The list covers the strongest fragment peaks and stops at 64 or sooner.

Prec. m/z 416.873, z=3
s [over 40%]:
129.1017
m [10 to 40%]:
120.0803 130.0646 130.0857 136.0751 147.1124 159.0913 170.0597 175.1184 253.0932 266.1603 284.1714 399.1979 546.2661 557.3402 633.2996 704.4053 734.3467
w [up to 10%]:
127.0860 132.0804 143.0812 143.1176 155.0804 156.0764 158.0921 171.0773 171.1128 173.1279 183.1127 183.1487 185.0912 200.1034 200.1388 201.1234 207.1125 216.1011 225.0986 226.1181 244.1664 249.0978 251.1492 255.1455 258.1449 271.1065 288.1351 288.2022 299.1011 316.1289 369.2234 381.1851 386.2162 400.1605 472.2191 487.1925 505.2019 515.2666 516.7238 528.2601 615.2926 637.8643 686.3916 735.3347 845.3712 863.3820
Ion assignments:
147.1124: y1
284.1714: y2
399.1979: y3
200.1034: y3^2
546.2661: y4
633.2996: y5
734.3467: y6
863.3820: y7
200.1388: b2
386.2162: b3
515.2666: b4
129.1017: y1-H2O
130.0857: y1-NH3
266.1603: y2-H2O
381.1851: y3-H2O
528.2601: y4-H2O
615.2926: y5-H2O
845.3712: y7-H2O
516.7238: y8-NH3^2
183.1127: b2-NH3
400.1605: int FDH
487.1925: int SFDH
120.0803: imm. F
159.0913: imm. W
Match: AKWETSFDHK
Probability correct: 0.99
Chemical formula: C57H81N15O17 | Cleavages seen: 8 of 9 | Species: Zalophus californianus | Measured neutral mass: 1247.597 Da

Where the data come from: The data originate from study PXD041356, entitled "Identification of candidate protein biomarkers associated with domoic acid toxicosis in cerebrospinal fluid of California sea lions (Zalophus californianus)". The sample material stems from Zalophus californianus. Experimental condition: material: cerebrospinal fluid; setting: stranded animals in rehabilitation, collected post-mortem. Proteins were proteolysed with trypsin. The measurements were made on Orbitrap Fusion Lumos.